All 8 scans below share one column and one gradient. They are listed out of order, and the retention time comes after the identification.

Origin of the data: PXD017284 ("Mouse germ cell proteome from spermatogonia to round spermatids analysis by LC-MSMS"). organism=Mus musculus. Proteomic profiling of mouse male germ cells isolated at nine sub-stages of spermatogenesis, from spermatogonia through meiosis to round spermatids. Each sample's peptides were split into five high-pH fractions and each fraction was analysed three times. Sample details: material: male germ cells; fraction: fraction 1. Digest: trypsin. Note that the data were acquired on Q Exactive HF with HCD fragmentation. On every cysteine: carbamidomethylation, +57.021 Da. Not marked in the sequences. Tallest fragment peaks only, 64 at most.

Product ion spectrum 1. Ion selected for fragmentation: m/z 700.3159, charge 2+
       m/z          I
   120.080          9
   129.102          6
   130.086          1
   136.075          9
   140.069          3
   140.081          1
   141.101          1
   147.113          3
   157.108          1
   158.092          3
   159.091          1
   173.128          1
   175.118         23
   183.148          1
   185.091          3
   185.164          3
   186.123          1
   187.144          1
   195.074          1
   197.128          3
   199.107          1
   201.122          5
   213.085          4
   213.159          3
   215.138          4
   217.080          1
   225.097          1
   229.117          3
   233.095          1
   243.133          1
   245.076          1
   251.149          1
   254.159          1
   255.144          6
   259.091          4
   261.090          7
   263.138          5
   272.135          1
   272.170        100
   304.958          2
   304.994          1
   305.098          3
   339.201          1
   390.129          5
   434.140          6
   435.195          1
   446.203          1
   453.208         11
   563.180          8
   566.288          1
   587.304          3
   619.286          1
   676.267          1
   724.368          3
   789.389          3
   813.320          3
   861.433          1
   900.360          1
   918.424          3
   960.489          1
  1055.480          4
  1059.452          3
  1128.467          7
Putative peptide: [Acetyl]-MMEELHSLDPR (prob. 99%)
Peak annotations:
| m/z | ion |
|---|---|
| 175.118 | y_1 |
| 272.170 | y_2 |
| 587.304 | y_5 |
| 724.368 | y_6 |
| 305.098 | b_2 |
| 434.140 | b_3 |
| 563.180 | b_4 |
| 676.267 | b_5 |
| 813.320 | b_6 |
| 900.360 | b_7 |
| 1128.467 | b_9 |
| 157.108 | y_1-18 |
| 158.092 | y_1-17 |
| 254.159 | y_2-18 |
| 255.144 | y_2-17 |
| 173.128 | int. SL-28 |
| 185.091 | int. DP-28 |
| 201.122 | int. SL |
| 213.085 | int. DP |
| 215.138 | int. EL-28 |
| 225.097 | int. HS |
| 229.117 | int. LD |
| 233.095 | int. ME-28 |
| 243.133 | int. EL |
| 251.149 | int. LH |
| 259.091 | int. EE |
| 261.090 | int. ME |
| 390.129 | int. MEE |
| 453.208 | int. HSLD |
Elution time: 75.2 minutes

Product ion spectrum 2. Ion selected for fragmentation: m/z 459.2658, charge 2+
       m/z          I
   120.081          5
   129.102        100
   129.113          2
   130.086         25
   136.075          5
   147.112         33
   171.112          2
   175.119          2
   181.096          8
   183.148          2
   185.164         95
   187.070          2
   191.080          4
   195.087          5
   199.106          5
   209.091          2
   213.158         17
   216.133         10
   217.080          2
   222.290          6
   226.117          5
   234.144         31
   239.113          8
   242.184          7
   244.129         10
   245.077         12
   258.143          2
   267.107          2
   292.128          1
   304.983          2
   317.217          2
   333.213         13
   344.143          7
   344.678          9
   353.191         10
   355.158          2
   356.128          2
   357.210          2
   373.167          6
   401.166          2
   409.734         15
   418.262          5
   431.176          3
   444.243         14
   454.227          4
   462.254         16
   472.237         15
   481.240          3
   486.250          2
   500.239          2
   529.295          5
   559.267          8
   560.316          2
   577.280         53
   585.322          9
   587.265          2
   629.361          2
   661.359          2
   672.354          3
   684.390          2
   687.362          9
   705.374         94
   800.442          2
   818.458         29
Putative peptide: VLKDEVSK (prob. 99%)
Peak annotations:
| m/z | ion |
|---|---|
| 147.112 | y_1 |
| 234.144 | y_2 |
| 333.213 | y_3 |
| 462.254 | y_4 |
| 577.280 | y_5 |
| 705.374 | y_6 |
| 353.191 | y_6^2 |
| 818.458 | y_7 |
| 409.734 | y_7^2 |
| 213.158 | b_2 |
| 585.322 | b_5 |
| 684.390 | b_6 |
| 129.102 | y_1-18 |
| 130.086 | y_1-17 |
| 216.133 | y_2-18 |
| 444.243 | y_4-18 |
| 559.267 | y_5-18 |
| 687.362 | y_6-18 |
| 344.678 | y_6-17^2 |
| 800.442 | y_7-18 |
| 185.164 | a_2 |
| 217.080 | int. DE-28 |
| 242.184 | int. LK |
| 244.129 | int. KD |
| 245.077 | int. DE |
| 344.143 | int. DEV |
| 357.210 | int. LKD |
| 431.176 | int. DEVS |
| 472.237 | int. KDEV |
Elution time: 14.2 minutes

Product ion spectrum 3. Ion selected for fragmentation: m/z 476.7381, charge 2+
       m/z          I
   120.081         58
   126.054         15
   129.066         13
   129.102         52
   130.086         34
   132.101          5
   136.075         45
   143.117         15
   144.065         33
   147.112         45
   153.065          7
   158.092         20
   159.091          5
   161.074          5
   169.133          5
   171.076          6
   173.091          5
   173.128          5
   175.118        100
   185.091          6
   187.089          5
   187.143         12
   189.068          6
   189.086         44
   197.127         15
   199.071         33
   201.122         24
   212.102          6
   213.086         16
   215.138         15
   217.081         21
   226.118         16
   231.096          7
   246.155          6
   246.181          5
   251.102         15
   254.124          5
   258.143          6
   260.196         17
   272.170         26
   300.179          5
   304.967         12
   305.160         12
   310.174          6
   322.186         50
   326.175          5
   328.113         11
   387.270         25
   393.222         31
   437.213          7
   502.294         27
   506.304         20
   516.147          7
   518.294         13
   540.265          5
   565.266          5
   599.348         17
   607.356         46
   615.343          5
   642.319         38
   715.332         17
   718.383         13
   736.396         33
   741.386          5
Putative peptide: DTETLAFR (prob. 99%)
Peak annotations:
| m/z | ion |
|---|---|
| 175.118 | y_1 |
| 322.186 | y_2 |
| 393.222 | y_3 |
| 506.304 | y_4 |
| 607.356 | y_5 |
| 736.396 | y_6 |
| 217.081 | b_2 |
| 158.092 | y_1-17 |
| 305.160 | y_2-17 |
| 718.383 | y_6-18 |
| 199.071 | b_2-18 |
| 328.113 | b_3-18 |
| 189.086 | a_2 |
| 187.143 | int. TL-28 |
| 197.127 | int. TL-18 |
| 213.086 | int. TE-18 |
| 215.138 | int. TL |
| 231.096 | int. TE |
| 120.081 | imm. F |
Elution time: 40.8 minutes

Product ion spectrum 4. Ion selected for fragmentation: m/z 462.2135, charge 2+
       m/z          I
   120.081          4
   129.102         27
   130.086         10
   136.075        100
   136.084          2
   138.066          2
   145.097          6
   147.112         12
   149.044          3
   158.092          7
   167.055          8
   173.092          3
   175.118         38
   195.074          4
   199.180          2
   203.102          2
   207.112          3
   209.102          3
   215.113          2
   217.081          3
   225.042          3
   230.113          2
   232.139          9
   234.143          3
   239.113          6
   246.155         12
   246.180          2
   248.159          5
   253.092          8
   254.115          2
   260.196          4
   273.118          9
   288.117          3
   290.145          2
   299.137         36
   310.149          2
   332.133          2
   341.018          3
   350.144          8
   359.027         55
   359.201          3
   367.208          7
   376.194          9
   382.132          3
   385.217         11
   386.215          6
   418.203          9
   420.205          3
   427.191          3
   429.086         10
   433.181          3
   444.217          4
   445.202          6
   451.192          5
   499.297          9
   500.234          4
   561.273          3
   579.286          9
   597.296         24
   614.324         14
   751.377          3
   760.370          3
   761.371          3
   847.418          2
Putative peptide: YYPDHTK (prob. 98%)
Peak annotations:
| m/z | ion |
|---|---|
| 147.112 | y_1 |
| 248.159 | y_2 |
| 385.217 | y_3 |
| 597.296 | y_5 |
| 129.102 | y_1-18 |
| 130.086 | y_1-17 |
| 367.208 | y_3-18 |
| 579.286 | y_5-18 |
| 290.145 | y_5-18^2 |
| 299.137 | a_2 |
| 350.144 | int. PDH |
| 451.192 | int. PDHT |
| 136.075 | imm. Y |
Likely also present: TAHDIGGPR (2+), giving b_2 173.092, y_1 175.118, b_3 310.149, y_4 386.215, y_5 499.297, y_6 614.324, y_7 751.377
Elution time: 13.6 minutes

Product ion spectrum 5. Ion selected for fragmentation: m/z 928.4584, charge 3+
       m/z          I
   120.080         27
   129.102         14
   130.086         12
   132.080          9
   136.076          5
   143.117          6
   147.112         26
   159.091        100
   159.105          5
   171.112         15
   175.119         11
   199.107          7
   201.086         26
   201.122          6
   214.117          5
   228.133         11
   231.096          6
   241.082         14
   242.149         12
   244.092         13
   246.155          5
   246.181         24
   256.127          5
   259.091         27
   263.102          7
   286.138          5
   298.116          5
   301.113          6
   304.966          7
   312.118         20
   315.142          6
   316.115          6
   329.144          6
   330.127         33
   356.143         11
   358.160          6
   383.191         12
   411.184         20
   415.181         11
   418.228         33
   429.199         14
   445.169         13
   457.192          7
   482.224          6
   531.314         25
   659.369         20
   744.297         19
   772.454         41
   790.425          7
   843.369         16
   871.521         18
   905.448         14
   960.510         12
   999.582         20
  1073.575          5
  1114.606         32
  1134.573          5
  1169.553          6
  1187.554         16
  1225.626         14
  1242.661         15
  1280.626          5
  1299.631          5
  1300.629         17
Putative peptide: EEAVAEDVLNVDAWQDGAVLQIGDVK (prob. 99%)
Peak annotations:
| m/z | ion |
|---|---|
| 147.112 | y_1 |
| 246.181 | y_2 |
| 418.228 | y_4 |
| 531.314 | y_5 |
| 659.369 | y_6 |
| 772.454 | y_7 |
| 871.521 | y_8 |
| 999.582 | y_10 |
| 1114.606 | y_11 |
| 1242.661 | y_12 |
| 259.091 | b_2 |
| 330.127 | b_3 |
| 429.199 | b_4 |
| 744.297 | b_7 |
| 843.369 | b_8 |
| 1169.553 | b_11 |
| 129.102 | y_1-18 |
| 130.086 | y_1-17 |
| 1225.626 | y_12-17 |
| 905.448 | y_17-18^2 |
| 241.082 | b_2-18 |
| 312.118 | b_3-18 |
| 411.184 | b_4-18 |
| 482.224 | b_5-18 |
| 231.096 | a_2 |
| 143.117 | int. AV-28 |
| 171.112 | int. AV |
| 201.086 | int. EA |
| 214.117 | int. NV |
| 228.133 | int. LN |
| 242.149 | int. LQ |
| 244.092 | int. QD |
| 286.138 | int. VDA |
| 301.113 | int. QDG |
| 315.142 | int. WQ |
| 316.115 | int. AED |
| 329.144 | int. NVD |
| 415.181 | int. VAED |
| 159.091 | imm. W |
Elution time: 83.3 minutes

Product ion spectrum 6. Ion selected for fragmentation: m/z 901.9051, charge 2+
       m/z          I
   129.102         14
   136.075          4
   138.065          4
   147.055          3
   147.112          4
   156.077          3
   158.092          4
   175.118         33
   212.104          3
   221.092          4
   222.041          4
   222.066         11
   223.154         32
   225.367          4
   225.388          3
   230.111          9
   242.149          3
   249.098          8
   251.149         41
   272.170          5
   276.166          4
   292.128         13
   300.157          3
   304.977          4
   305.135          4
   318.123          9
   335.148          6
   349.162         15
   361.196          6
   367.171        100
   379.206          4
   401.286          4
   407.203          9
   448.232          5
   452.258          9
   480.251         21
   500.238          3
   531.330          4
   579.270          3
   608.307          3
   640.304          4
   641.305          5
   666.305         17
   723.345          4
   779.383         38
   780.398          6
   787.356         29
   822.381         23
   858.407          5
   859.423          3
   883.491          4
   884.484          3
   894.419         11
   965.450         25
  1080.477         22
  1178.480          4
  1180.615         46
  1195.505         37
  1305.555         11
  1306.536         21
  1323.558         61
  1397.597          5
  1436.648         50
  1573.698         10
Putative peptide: TQHLQDDADISMICR (prob. 99%)
Peak annotations:
| m/z | ion |
|---|---|
| 175.118 | y_1 |
| 335.148 | y_2 |
| 448.232 | y_3 |
| 579.270 | y_4 |
| 666.305 | y_5 |
| 779.383 | y_6 |
| 894.419 | y_7 |
| 965.450 | y_8 |
| 1080.477 | y_9 |
| 1195.505 | y_10 |
| 1323.558 | y_11 |
| 1436.648 | y_12 |
| 1573.698 | y_13 |
| 787.356 | y_13^2 |
| 230.111 | b_2 |
| 367.171 | b_3 |
| 480.251 | b_4 |
| 608.307 | b_5 |
| 723.345 | b_6 |
| 158.092 | y_1-17 |
| 318.123 | y_2-17 |
| 1178.480 | y_10-17 |
| 1305.555 | y_11-18 |
| 1306.536 | y_11-17 |
| 212.104 | b_2-18 |
| 349.162 | b_3-18 |
| 452.258 | a_4 |
| 223.154 | int. HL-28 |
| 242.149 | int. LQ |
| 251.149 | int. HL |
| 300.157 | int. ADI |
| 379.206 | int. QHL |
Elution time: 46.0 minutes

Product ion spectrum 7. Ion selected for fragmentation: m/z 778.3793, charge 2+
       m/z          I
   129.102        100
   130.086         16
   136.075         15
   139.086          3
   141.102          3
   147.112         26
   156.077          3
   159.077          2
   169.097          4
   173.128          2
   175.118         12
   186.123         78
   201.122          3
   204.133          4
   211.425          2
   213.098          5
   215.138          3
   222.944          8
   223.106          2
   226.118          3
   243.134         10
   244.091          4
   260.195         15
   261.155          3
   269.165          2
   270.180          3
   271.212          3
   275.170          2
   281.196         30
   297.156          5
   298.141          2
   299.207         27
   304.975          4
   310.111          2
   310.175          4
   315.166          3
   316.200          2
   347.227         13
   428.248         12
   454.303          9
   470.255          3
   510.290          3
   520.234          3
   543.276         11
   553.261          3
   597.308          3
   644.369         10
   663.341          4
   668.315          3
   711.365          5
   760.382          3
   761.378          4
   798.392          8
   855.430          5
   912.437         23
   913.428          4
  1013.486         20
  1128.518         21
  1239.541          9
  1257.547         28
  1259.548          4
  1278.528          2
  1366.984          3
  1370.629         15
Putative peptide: GKIEDTGGSGGSYSIK (prob. 99%)
Peak annotations:
| m/z | ion |
|---|---|
| 147.112 | y_1 |
| 260.195 | y_2 |
| 347.227 | y_3 |
| 510.290 | y_4 |
| 711.365 | y_7 |
| 798.392 | y_8 |
| 912.437 | y_10 |
| 1013.486 | y_11 |
| 1128.518 | y_12 |
| 1257.547 | y_13 |
| 1370.629 | y_14 |
| 186.123 | b_2 |
| 299.207 | b_3 |
| 428.248 | b_4 |
| 543.276 | b_5 |
| 129.102 | y_1-18 |
| 130.086 | y_1-17 |
| 1239.541 | y_13-18 |
| 169.097 | b_2-17 |
| 281.196 | b_3-18 |
| 271.212 | a_3 |
| 159.077 | int. TG |
| 173.128 | int. SI-28 |
| 201.122 | int. SI |
| 215.138 | int. IE-28 |
| 243.134 | int. IE |
| 136.075 | imm. Y |
Elution time: 24.1 minutes

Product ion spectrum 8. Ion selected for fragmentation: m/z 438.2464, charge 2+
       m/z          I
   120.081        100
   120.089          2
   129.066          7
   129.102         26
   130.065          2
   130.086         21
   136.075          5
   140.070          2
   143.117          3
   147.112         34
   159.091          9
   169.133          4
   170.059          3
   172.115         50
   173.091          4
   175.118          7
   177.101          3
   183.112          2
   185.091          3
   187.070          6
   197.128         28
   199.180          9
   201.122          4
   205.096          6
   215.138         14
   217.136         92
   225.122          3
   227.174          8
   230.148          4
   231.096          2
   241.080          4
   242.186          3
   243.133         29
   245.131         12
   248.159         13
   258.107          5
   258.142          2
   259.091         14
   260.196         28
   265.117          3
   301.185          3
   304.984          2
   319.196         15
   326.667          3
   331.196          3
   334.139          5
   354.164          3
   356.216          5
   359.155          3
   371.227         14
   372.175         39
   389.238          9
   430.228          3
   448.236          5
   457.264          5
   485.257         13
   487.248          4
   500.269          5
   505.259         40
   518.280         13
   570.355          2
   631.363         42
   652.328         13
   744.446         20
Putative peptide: MLLEEIK (prob. 99%)
Peak annotations:
| m/z | ion |
|---|---|
| 147.112 | y_1 |
| 260.196 | y_2 |
| 389.238 | y_3 |
| 518.280 | y_4 |
| 631.363 | y_5 |
| 744.446 | y_6 |
| 245.131 | b_2 |
| 129.102 | y_1-18 |
| 130.086 | y_1-17 |
| 242.186 | y_2-18 |
| 371.227 | y_3-18 |
| 500.269 | y_4-18 |
| 217.136 | a_2 |
| 354.164 | int. LEE-18 |
| 356.216 | int. LLE |
| 372.175 | int. LEE |
| 485.257 | int. LLEE |
Elution time: 51.5 minutes